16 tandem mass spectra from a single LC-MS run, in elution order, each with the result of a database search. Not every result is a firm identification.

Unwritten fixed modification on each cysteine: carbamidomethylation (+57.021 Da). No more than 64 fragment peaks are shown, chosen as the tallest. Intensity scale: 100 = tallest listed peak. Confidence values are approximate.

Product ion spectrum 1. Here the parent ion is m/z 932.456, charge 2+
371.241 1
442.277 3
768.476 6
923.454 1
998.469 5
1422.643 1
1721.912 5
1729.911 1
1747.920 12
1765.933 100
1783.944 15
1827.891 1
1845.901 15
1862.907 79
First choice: GGTPSASTRNS(+79.97)PTKAPVR
Confidence in the match: 40%
Other contenders: GGT(+79.97)PSASTRNSPTKAPVR (5%); GGTPS(+79.97)ASTRNSPTKAPVR (5%); GGTPSAS(+79.97)TRNSPTKAPVR (5%)
These differ only in where the modification sits.
Annotated peaks under the best match: 371.241: y3 | 442.277: y4 | 768.476: y7 | 1422.643: b14 | 998.469: b11-H3PO4 | 923.454: precursor-H2O(2+)

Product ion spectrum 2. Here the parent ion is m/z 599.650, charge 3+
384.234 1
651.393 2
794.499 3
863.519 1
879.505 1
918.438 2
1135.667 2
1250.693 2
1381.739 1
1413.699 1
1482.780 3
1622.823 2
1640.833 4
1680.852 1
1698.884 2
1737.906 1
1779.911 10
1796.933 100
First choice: RLNPIGVENTEENRR
Confidence in the match: 90%
PTMs: none; Residues the ladder does not order: L2-N3, P4-G6, V7-E8, N9-R14
Annotated peaks: 918.438: y7 | 1413.699: y12 | 1640.833: y14 | 384.234: b3 | 651.393: b6 | 879.505: b8 | 1622.823: b14 | 1796.933: precursor

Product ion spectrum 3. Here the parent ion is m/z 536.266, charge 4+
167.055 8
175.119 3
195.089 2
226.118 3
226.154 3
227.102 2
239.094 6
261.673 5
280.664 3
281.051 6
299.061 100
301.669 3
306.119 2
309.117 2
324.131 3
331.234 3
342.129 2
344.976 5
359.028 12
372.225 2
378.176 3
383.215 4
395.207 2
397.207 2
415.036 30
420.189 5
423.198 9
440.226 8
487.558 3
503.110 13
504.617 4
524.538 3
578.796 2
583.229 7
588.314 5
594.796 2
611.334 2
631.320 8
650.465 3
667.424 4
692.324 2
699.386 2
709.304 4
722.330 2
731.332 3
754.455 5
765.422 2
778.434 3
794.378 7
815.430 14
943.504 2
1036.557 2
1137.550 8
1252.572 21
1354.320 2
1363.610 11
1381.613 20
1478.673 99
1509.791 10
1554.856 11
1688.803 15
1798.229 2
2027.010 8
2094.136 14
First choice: NPNKPLPEDNEEYRDALK
Confidence in the match: 90%
PTMs: none; Residues the ladder does not order: N1-K4, P5-L6, N10-E12, Y13-D15, A16-K18
Annotated peaks: 331.234: y3 | 765.422: y6 | 383.215: y6(2+) | 1137.550: y9 | 1252.572: y10 | 1381.613: y11 | 1478.673: y12 | 1688.803: y14 | 1363.610: y11-H2O | 731.332: y12-NH3(2+) | 309.117: b3-NH3 | 342.129: int(PED)

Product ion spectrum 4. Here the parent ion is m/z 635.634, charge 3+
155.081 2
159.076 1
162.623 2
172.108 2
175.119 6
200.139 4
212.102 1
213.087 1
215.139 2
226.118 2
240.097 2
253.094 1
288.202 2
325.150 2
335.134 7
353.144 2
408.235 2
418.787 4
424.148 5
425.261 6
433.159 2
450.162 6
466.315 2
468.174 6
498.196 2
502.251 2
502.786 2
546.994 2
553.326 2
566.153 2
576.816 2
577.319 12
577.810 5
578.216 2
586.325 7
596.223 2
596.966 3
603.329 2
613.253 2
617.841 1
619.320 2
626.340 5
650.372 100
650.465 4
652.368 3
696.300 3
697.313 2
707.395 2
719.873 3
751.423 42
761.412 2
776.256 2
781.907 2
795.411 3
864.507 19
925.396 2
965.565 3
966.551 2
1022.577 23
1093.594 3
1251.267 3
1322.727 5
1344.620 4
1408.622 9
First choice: QAS(+79.97)TDAGTAGTLTPQHIR
Confidence in the match: 60%
Other contenders: QAST(+79.97)DAGTAGTLTPQHIR (35%)
These differ only in where the modification sits.
Annotated peaks under the best match: 175.119: y1 | 288.202: y2 | 425.261: y3 | 553.326: y4 | 650.372: y5 | 751.423: y6 | 864.507: y7 | 965.565: y8 | 1022.577: y9 | 1093.594: y10 | 626.340: y12(2+) | 1322.727: y13 | 408.235: y3-NH3 | 502.786: y9-H2O(2+) | 617.841: y12-NH3(2+) | 566.153: b5-NH3 | 613.253: b7-H3PO4 | 172.108: a2 | 159.076: int(GT) | 215.139: int(TL) | 226.118: int(PQ)

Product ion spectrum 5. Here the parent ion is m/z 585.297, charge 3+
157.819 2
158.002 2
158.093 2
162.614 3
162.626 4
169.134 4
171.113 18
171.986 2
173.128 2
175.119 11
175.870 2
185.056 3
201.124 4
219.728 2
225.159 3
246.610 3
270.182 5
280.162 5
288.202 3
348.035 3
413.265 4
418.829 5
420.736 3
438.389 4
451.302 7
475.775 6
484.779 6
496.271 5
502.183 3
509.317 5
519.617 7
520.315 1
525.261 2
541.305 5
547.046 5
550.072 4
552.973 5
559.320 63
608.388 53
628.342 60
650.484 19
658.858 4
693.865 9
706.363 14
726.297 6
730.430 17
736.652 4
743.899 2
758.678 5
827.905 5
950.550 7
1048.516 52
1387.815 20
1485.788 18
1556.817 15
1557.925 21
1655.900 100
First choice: VAVVRT(+79.97)PPKS(+79.97)PSSLR
Confidence in the match: 98%
PTMs: phosphorylation on T6 and phosphorylation on S10; Residues the ladder does not order: V4-T6, P7-S10, P11-S13
Annotated peaks: 175.119: y1 | 288.202: y2 | 559.320: y5 | 280.162: y5(2+) | 1048.516: y9 | 827.905: y14(2+) | 171.113: b2 | 270.182: b3 | 706.363: b6 | 158.093: y1-NH3 | 541.305: y5-H2O | 628.342: y6-H3PO4 | 950.550: y9-H3PO4 | 475.775: y9-H3PO4(2+) | 693.865: y12-H3PO4(2+) | 1485.788: y13-H3PO4 | 1556.817: y14-H3PO4 | 608.388: b6-H3PO4 | 173.128: int(SL-CO) | 201.124: int(SL)

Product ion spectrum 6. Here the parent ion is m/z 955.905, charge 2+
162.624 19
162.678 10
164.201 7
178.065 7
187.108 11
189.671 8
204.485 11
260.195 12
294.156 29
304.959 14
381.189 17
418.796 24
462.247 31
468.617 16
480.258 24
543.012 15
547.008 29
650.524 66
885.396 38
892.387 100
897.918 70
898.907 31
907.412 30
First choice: VGHSVSSPTS(+79.97)PCEDMIK
Confidence in the match: 45%
Other contenders: VGHSVSS(+79.97)PTSPCEDMIK (25%); VGHSVS(+79.97)SPTSPCEDMIK (15%)
These differ only in where the modification sits.
Annotated peaks under the best match: 260.195: y2 | 892.387: y7 | 294.156: b3 | 381.189: b4 | 480.258: b5 | 462.247: b5-H2O

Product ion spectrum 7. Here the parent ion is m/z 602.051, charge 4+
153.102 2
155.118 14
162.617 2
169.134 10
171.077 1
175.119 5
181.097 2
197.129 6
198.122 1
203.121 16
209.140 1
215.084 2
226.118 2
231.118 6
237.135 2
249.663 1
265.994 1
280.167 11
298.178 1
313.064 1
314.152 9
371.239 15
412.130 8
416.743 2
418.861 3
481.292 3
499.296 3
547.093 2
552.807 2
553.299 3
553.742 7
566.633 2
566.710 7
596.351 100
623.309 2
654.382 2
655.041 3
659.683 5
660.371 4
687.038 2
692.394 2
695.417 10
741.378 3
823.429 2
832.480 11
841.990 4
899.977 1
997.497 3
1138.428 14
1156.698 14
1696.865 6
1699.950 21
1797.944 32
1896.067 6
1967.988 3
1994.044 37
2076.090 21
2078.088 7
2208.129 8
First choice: VMT(+79.97)PVTSGKTS(+79.97)PVKHVPQPVR
Confidence in the match: 60%
Other contenders: VMT(+79.97)PVTS(+79.97)GKTSPVKHVPQPVR (20%); VMT(+79.97)PVTSGKT(+79.97)SPVKHVPQPVR (10%); VMT(+79.97)PVT(+79.97)SGKTSPVKHVPQPVR (10%)
These differ only in where the modification sits.
Annotated peaks under the best match: 175.119: y1 | 371.239: y3 | 499.296: y4 | 596.351: y5 | 695.417: y6 | 832.480: y7 | 416.743: y7(2+) | 1156.698: y10 | 1696.865: y15 | 1797.944: y16 | 1994.044: y18 | 231.118: b2 | 412.130: b3 | 1699.950: y16-H3PO4 | 1896.067: y18-H3PO4 | 2208.129: y20-H3PO4 | 314.152: b3-H3PO4 | 203.121: a2 | 169.134: int(PV-CO) | 197.129: int(PV) | 198.122: int(PQ-CO) | 209.140: int(HV-CO) | 226.118: int(PQ) | 237.135: int(HV) | 280.167: int(PVT-H2O) | 298.178: int(PVT) | 313.064: int(MT(+79.97))

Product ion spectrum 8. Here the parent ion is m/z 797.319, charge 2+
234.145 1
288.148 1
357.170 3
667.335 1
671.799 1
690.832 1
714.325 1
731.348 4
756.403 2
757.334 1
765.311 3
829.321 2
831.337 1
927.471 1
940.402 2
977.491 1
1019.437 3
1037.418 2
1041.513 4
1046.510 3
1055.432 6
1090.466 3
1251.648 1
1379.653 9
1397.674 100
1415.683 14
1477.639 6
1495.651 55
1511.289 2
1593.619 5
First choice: RMS(+79.97)GGPVPSAS(+79.97)MTR
Confidence in the match: 40%
Other contenders: RMS(+79.97)GGPVPS(+79.97)ASMTR (30%); RMS(+79.97)GGPVPSASMT(+79.97)R (20%)
These differ only in where the modification sits.
Annotated peaks under the best match: 829.321: y7 | 288.148: b2 | 765.311: b7 | 731.348: y7-H3PO4 | 927.471: y9-H3PO4 | 1041.513: y11-H3PO4 | 357.170: b3-H3PO4 | 667.335: b7-H3PO4

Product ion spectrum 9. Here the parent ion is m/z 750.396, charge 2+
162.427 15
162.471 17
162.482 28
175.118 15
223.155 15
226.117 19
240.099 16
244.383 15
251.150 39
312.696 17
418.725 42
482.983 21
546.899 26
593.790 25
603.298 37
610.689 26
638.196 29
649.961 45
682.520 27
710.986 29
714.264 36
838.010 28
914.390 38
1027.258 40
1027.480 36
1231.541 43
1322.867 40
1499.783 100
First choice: unassigned

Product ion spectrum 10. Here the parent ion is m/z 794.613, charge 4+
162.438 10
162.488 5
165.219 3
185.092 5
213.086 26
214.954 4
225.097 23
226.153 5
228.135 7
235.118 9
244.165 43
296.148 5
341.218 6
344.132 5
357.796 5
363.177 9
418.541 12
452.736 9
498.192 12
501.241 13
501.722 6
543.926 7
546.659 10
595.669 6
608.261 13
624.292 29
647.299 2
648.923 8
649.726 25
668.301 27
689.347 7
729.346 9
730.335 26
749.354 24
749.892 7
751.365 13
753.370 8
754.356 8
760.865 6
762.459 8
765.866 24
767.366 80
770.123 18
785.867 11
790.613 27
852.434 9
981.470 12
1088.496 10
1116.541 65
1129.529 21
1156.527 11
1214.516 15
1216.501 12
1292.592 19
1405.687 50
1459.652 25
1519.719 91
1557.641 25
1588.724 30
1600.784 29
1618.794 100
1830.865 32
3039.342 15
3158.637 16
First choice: not identified

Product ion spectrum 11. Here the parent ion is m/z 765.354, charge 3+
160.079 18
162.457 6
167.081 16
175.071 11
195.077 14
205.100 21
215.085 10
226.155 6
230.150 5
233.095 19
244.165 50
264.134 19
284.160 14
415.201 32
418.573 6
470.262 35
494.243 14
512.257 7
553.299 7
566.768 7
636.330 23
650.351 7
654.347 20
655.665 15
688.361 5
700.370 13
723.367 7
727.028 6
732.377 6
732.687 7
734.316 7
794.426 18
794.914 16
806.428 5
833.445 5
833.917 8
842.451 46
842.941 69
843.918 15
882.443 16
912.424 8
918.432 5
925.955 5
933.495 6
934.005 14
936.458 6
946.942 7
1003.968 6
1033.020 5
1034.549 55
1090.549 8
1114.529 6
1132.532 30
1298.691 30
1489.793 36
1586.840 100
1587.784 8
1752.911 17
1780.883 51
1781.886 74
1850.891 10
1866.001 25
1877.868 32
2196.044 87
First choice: MTIS(+79.97)PPPETKPTLS(+79.97)PSPEPK
Confidence in the match: 90%
Other contenders: MTIS(+79.97)PPPETKPTLSPS(+79.97)PEPK (5%)
These differ only in where the modification sits.
PTMs: phosphorylation on S4 and phosphorylation on S14; Residues the ladder does not order: M1-T2, I3-S4, P7-K10, P11-S14, P15-S16, P17-E18, P19-K20
Annotated peaks under the best match: 244.165: y2 | 470.262: y4 | 654.347: y6 | 1132.532: y10 | 566.768: y10(2+) | 1587.784: y14 | 1781.886: y16 | 233.095: b2 | 226.155: y2-H2O | 636.330: y6-H2O | 723.367: y7-H3PO4 | 1034.549: y10-H3PO4 | 1114.529: y10-H2O | 1489.793: y14-H3PO4 | 1586.840: y15-H3PO4 | 833.917: y15-H2O(2+) | 842.451: y16-H3PO4(2+) | 882.443: y16-H2O(2+) | 1850.891: y17-H3PO4 | 925.955: y17-H3PO4(2+) | 1033.020: y19-H3PO4(2+) | 215.085: b2-H2O | 415.201: b4-H3PO4 | 512.257: b5-H3PO4 | 936.458: b9-H3PO4 | 688.361: b13-H3PO4(2+) | 205.100: a2 | 732.687: precursor-H3PO4(3+) | 230.150: int(TK) | 553.299: int(PPETK) | 650.351: int(PPPETK)

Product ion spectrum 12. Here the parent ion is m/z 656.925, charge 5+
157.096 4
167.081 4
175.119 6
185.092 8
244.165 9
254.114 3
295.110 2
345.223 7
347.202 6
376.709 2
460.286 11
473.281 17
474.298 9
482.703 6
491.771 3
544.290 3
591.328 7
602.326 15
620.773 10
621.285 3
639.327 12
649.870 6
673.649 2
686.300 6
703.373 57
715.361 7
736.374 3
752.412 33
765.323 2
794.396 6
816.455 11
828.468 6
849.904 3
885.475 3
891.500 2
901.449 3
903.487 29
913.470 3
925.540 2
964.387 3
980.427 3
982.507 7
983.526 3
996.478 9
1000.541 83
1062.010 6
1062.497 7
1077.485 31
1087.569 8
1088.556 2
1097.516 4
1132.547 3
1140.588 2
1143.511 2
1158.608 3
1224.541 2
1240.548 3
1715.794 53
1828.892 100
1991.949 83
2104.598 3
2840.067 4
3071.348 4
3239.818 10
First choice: no reliable match

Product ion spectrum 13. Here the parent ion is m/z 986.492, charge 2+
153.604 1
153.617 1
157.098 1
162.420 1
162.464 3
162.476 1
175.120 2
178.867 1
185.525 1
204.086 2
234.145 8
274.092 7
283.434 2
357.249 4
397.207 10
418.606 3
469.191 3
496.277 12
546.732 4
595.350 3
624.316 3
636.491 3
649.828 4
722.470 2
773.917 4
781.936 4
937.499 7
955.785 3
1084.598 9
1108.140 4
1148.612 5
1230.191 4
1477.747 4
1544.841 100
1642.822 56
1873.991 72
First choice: TLDPRVS(+79.97)VDSNLVVYSK
Confidence in the match: 45%
Other contenders: TLDPRVSVDS(+79.97)NLVVYSK (35%); T(+79.97)LDPRVSVDSNLVVYSK (5%)
These differ only in where the modification sits.
Annotated peaks under the best match: 234.145: y2 | 397.207: y3 | 496.277: y4 | 595.350: y5 | 1642.822: y14 | 1544.841: y14-H3PO4 | 937.499: precursor-H3PO4(2+)

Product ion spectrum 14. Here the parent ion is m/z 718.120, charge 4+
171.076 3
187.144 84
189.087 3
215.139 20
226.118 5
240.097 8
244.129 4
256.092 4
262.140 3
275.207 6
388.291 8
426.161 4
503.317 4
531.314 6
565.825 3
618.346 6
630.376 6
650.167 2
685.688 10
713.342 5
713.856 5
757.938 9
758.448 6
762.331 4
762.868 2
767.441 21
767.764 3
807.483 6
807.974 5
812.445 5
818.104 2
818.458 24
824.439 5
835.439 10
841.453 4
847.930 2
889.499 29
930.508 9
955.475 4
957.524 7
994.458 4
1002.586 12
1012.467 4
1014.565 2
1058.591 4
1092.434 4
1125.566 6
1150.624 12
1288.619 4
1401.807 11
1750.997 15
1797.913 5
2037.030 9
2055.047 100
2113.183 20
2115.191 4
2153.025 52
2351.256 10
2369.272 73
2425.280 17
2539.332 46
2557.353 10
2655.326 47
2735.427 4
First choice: TLS(+79.97)TSGESLYHVLGVDKLATVDDIKK
Confidence in the match: 60%
Other contenders: TLSTS(+79.97)GESLYHVLGVDKLATVDDIKK (20%); TLST(+79.97)SGESLYHVLGVDKLATVDDIKK (15%)
These differ only in where the modification sits.
Annotated peaks under the best match: 275.207: y2 | 388.291: y3 | 503.317: y4 | 618.346: y5 | 818.458: y7 | 889.499: y8 | 1002.586: y9 | 1401.807: y13 | 757.938: y14(2+) | 807.483: y15(2+) | 1750.997: y16 | 957.524: y17(2+) | 1150.624: y21(2+) | 2655.326: y24 | 215.139: b2 | 2153.025: b20 | 2369.272: y22-H2O | 2557.353: y24-H3PO4 | 2055.047: b20-H3PO4 | 187.144: a2 | 713.856: precursor-NH3(4+) | 171.076: int(TS-H2O) | 189.087: int(TS) | 244.129: int(DK)

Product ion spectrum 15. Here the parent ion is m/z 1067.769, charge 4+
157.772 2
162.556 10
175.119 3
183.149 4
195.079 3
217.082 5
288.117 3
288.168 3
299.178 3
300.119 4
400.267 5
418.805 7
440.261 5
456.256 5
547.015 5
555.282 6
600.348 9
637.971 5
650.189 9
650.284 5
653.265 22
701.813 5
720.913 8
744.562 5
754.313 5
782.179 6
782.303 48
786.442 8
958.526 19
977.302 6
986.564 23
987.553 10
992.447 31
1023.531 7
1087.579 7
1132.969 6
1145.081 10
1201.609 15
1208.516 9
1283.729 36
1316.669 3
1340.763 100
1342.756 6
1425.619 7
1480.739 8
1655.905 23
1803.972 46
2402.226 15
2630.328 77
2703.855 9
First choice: SRT(+79.97)LDEPLSETDTLDLNDQELFSEVGPSITVSVAEKPR
Confidence in the match: 50%
Other contenders: S(+79.97)RTLDEPLSETDTLDLNDQELFSEVGPSITVSVAEKPR (40%)
These differ only in where the modification sits.
Annotated peaks under the best match: 175.119: y1 | 400.267: y3 | 600.348: y5 | 786.442: y7 | 986.564: y9 | 1283.729: y12 | 1340.763: y13 | 1655.905: y16 | 958.526: y18(2+) | 2402.226: y22 | 1201.609: y22(2+) | 2630.328: y24 | 653.265: b5 | 782.303: b6 | 992.447: b8 | 1208.516: b10 | 440.261: b4-H3PO4 | 555.282: b5-H3PO4 | 754.313: b13-H2O(2+) | 217.082: int(SE)

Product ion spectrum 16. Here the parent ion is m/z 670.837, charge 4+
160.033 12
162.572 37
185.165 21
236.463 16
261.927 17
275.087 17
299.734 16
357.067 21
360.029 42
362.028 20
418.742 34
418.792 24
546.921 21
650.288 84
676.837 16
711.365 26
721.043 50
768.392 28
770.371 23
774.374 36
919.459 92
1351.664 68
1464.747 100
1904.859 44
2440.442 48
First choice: VIQDNFGIEEALMTTVHAYTATQK
Confidence in the match: 90%
PTMs: none; Residues the ladder does not order: V1-G7, I8-E10, M13-V16, H17-A18, Y19-K24
Annotated peaks: 711.365: y6 | 919.459: y8 | 1351.664: y12 | 1464.747: y13 | 768.392: y14(2+) | 774.374: b7 | 185.165: a2

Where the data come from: The origin of the sample is Carassius carassius. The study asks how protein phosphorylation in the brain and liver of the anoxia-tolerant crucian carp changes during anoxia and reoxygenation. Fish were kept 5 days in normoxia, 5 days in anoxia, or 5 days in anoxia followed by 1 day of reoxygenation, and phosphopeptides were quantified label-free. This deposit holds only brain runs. Brain tissue lysed, acetone-precipitated, reduced, alkylated and trypsin-digested; phosphopeptides enriched on TiO2; nano-LC C18 50 cm, 180 min gradient; Q Exactive data-dependent top-10 HCD, label-free quantitation. The protease used was trypsin. Run on Q Exactive.